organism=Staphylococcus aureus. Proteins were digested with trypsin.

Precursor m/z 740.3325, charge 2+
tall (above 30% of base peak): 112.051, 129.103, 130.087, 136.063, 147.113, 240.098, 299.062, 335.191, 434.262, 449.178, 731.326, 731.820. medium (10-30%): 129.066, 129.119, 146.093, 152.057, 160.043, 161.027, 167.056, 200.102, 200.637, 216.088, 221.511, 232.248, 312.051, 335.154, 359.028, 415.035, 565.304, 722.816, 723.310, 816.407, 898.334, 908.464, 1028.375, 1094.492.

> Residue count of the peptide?
Residue count: 12.

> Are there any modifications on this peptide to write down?
No modification to report.

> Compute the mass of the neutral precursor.
A neutral mass of 1478.650 Da follows from (m/z − 1.00728) × 2.

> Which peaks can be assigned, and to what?
  147.113 y1 +K
  335.191 y3 +ST
  434.262 y4 +V
  565.304 y5 +M
  816.407 y7 +NH
  1094.492 y9 +DY
  129.103 y1-H2O
  130.087 y1-NH3
  240.098 b2-NH3
  898.334 b7-NH3
  449.178 b7-H2O^2
  1028.375 b8-H2O
  731.326 precursor-H2O^2
  731.820 precursor-NH3^2

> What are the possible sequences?
  QQEDYNHMVSTK, probability 0.99